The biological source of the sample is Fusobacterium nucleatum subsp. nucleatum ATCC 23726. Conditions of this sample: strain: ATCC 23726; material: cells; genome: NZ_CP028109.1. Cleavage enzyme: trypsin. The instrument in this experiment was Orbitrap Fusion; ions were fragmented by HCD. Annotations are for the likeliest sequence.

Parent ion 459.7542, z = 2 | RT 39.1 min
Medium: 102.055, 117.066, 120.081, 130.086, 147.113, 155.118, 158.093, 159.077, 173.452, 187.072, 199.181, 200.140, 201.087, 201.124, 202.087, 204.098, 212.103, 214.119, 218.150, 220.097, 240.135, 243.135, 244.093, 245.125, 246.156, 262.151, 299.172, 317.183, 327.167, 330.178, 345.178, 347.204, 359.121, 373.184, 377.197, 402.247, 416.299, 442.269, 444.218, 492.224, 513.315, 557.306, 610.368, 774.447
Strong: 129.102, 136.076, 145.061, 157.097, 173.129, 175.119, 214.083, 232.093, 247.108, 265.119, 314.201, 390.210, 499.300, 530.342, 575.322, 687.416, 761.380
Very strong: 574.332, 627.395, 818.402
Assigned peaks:
175.119  y1
262.151  y2
390.210  y3
574.332  y5
687.416  y6
774.447  y7
145.061  b2
232.093  b3
345.178  b4
158.093  y1-NH3
245.125  y2-NH3
373.184  y3-NH3
444.218  y4-NH3
557.306  y5-NH3
214.083  b3-H2O
327.167  b4-H2O
117.066  a2
204.098  a3
317.183  a4
Candidates:
#1 SGSIIAQSR - confident
Molecular formula: C37H67N13O14
Bonds covered: 6 of 8
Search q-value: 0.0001
Protein's organism: Fusobacterium nucleatum